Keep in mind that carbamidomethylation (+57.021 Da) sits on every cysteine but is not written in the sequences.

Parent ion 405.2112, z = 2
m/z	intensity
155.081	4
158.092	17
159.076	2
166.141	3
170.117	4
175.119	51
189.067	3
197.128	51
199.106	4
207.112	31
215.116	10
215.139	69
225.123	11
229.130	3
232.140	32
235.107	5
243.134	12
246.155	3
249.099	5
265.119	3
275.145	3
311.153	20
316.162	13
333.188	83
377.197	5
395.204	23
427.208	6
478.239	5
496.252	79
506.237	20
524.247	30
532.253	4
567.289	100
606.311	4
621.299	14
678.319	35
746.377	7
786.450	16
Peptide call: ELAYTGR
Chance of being right: 99%
Other contenders: none in contention
PTMs: none
Formula: C35H56N10O12
Precursor mass error: -0.1 ppm
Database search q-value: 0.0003
Residues whose order the peaks leave open: E1-L2
Labelled peaks: {"158.09": "y1-NH3", "159.08": "int(TG)", "175.12": "y1", "207.11": "int(AY-CO)", "215.12": "y2-NH3", "215.14": "a2", "225.12": "b2-H2O", "232.14": "y2", "235.11": "int(AY)", "243.13": "b2", "265.12": "int(YT)", "275.15": "y5-H2O 2+", "316.16": "y3-NH3", "333.19": "y3", "478.24": "y4-H2O", "496.25": "y4", "567.29": "y5"}
Probable second peptide in the scan: MGPEGYR [z=2] - b2 189.07, y3 395.20, y4 524.25, y5 621.30, y6 678.32

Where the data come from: The sample originates from Pseudomonas aeruginosa PAO1. The sample: material: cells; medium: M9 minimal medium; time: 16 h (mid-log phase). For digestion, trypsin was used. Spectra from Q Exactive.